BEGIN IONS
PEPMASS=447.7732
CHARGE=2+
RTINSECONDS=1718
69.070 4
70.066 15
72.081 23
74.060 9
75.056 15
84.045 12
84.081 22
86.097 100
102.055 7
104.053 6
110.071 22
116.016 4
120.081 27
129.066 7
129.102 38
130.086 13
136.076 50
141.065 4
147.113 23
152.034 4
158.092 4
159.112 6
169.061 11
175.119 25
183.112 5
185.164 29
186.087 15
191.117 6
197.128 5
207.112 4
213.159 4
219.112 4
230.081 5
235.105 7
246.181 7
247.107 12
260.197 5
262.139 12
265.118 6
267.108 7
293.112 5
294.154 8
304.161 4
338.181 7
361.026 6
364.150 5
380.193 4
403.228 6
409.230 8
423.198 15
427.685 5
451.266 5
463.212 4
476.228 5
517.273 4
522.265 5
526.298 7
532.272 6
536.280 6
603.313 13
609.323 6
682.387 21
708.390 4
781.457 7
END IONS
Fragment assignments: 147.113 y1 +K, 260.197 y2 +I, 526.298 y4 +HE, 682.387 y6 +GV, 781.457 y7 +V, 213.159 b2 +IV, 129.102 y1-H2O, 130.086 y1-NH3, 185.164 a2, 294.154 int(GVH), 380.193 int(HEI), 423.198 int(GVHE), 72.081 imm V, 84.045 imm E-H2O, 84.081 imm K-NH3, 86.097 imm L/I, 102.055 imm E, 110.071 imm H
Sequences that fit:
1) IVGVHEIK, probability 99%
Mods: none | Formula: C41H71N11O11 | Monoisotopic mass: 893.5335 Da | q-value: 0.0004 | Source protein: MRPS35 (MEDL_56066, A0A8S3UMS9) | Organism: Mytilus edulis | Residues whose order the peaks leave open: G3-V4, H5-E6

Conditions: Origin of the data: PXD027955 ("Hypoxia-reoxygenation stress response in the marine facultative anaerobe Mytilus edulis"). Organism: Mytilus edulis. The sample: material: digestive gland mitochondria; extract: phosphoprotein enrichment; treatment: normoxic control. Protein digestion was performed with trypsin. Which instrument? Q Exactive.